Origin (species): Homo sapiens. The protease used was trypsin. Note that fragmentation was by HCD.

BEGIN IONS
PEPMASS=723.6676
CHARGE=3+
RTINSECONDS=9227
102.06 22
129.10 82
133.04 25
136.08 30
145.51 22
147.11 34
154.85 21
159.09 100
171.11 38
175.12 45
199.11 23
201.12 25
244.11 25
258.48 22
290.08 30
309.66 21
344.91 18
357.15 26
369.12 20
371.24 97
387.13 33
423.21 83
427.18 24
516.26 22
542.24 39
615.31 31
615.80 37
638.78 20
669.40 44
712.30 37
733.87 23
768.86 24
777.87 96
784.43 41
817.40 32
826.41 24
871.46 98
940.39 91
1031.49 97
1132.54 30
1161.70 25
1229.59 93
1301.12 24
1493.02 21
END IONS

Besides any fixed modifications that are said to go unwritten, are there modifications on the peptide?
Yes, the following: carbamidomethylation on C3, carbamidomethylation on C11 and deamidation on N13.

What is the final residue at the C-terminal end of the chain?
Arginine, written R.

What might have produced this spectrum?
VEC(cam)EPPPMPTC(cam)SN(deam)GLQPVR
Est. probability: 99%

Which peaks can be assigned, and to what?
871.46 y_8 | 371.24 y_3 | 1031.49 y_9 | 777.87 y_14^2 | 1229.59 y_11 | 940.39 b_8 | 423.21 int(PPPM) | 175.12 y_1 | 669.40 y_6 | 784.43 y_7 | 171.11 int(GL) | 712.30 b_6 | 387.13 int(C(cam)EP) | 817.40 y_15-18^2 | 290.08 int(EC(cam)) | 1132.54 y_10 | 133.04 imm. C(cam) | 201.12 a_2 | 826.41 y_15^2 | 768.86 y_14-18^2 | 199.11 int(PT) | 516.26 y_9^2 | 102.06 imm. E | 369.12 int(C(cam)EP-18)

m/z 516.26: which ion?
The signal at m/z 516.26 is annotated y_9^2: the last 9 residues (CSNGLQPVR), charge 2+.

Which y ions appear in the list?
y1, y3, y6, y7, y8, y9, y10, y11, y14 and y15.